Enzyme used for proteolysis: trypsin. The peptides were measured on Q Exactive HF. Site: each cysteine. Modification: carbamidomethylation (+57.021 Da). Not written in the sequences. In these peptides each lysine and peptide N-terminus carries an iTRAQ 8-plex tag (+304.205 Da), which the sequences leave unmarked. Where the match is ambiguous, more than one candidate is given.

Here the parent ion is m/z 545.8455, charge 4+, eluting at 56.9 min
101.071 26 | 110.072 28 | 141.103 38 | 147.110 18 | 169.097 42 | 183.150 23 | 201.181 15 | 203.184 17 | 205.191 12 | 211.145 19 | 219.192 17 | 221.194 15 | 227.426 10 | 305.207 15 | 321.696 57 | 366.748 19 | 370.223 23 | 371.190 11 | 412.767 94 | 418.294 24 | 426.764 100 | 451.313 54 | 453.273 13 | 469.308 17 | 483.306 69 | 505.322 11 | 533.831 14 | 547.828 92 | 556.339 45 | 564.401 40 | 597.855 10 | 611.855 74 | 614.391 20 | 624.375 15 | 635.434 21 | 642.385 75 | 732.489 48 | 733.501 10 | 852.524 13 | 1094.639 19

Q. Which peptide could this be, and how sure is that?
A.
1. LSHPLLEQLLPALK	0.99

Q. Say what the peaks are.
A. 101.07 is immonium Q, 110.07 is immonium H, 141.10 is internal PA-CO, 169.10 is internal PA, 183.15 is internal PL-CO, 211.15 is internal PL, 321.70 is b3++, 366.75 is y4++, 370.22 is b4++, 371.19 is internal LEQ, 418.29 is b1, 426.76 is b5++, 451.31 is y1, 483.31 is b6++, 505.32 is b2, 547.83 is b7++, 564.40 is y2, 611.86 is b8++, 614.39 is a3, 624.38 is b3-H2O, 635.43 is y3, 642.39 is b3, 732.49 is y4, 852.52 is b5, 1094.64 is b7

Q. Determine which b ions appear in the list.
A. b1, b2, b3, b4, b5, b6, b7 and b8.

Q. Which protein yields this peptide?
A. Non-SMC condensin II complex subunit G2 (NCAPG2, A0A452DPG7), residues 452 to 465 (other genes whose proteins hold it: 2).

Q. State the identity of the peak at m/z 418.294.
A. m/z 418.294 represents b1, namely the first residue (L), charge 1+.

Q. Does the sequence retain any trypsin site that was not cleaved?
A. Missed sites: 0.